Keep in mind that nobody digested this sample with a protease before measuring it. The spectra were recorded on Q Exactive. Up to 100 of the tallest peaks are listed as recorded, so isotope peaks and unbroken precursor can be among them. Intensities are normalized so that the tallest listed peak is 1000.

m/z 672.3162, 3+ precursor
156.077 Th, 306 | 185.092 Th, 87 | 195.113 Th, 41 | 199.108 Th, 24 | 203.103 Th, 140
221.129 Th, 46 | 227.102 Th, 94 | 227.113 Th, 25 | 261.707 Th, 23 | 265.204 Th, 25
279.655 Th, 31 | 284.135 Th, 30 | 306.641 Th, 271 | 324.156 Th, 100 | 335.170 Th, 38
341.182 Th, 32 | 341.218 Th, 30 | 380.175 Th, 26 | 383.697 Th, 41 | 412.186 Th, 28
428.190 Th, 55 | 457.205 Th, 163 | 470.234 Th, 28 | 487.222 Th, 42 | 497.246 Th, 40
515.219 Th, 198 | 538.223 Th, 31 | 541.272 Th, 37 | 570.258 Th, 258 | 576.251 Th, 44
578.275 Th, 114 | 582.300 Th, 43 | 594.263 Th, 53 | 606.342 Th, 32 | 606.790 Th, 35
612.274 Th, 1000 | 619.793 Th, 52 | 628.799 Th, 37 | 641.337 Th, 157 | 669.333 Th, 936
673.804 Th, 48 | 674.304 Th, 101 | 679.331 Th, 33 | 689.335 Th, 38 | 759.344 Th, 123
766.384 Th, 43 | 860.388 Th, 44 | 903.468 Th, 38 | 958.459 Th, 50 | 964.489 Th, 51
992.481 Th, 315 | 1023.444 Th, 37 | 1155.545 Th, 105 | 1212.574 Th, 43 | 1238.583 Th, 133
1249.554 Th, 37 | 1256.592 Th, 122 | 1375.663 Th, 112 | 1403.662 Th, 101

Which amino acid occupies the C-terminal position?
H, that is, histidine.

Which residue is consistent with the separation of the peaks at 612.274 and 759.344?
It works out to 147.070, which fits phenylalanine (F) (residue mass 147.068).

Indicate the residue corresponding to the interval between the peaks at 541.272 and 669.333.
Taking the difference yields 128.061, in agreement with glutamine (Q), residue mass 128.059.

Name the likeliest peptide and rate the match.
SPERAQPPEYTFPSGSGAH, very strong

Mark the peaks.
- y1+ +H, 156.077
- y2+ +A, 227.113
- y3+ +G, 284.135
- y5+ +GS, 428.190
- y6+ +S, 515.219
- y7+ +P, 612.274
- y7++, 306.641
- y8+ +F, 759.344
- y8++, 380.175
- y9+ +T, 860.388
- y12+ +PEY, 1249.554
- b2+ +SP, 185.092
- b4+ +ER, 470.234
- b5+ +A, 541.272
- b6+ +Q, 669.333
- b6++, 335.170
- b7+ +P, 766.384
- b7++, 383.697
- b9+ +PE, 992.481
- b10+ +Y, 1155.545
- b10++, 578.275
- b11+ +T, 1256.592
- b11++, 628.799
- b12+ +F, 1403.662
- y7-H2O+, 594.263
- b11-H2O+, 1238.583
- b11-H2O++, 619.793
- a6+, 641.337
- a9+, 964.489
- a12+, 1375.663
- internal-PP, 195.113
- internal-PE-CO, 199.108
- internal-PE, 227.102
- internal-PPE, 324.156
- internal-YTF, 412.186
- internal-PSGSGA, 457.205
- internal-PPEY, 487.222
- internal-PERAQ, 582.300

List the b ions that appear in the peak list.
b2, b4, b5, b6, b7, b9, b10, b11 and b12.

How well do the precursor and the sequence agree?
The deviation from the calculated m/z of 672.3133 is +4.3 ppm.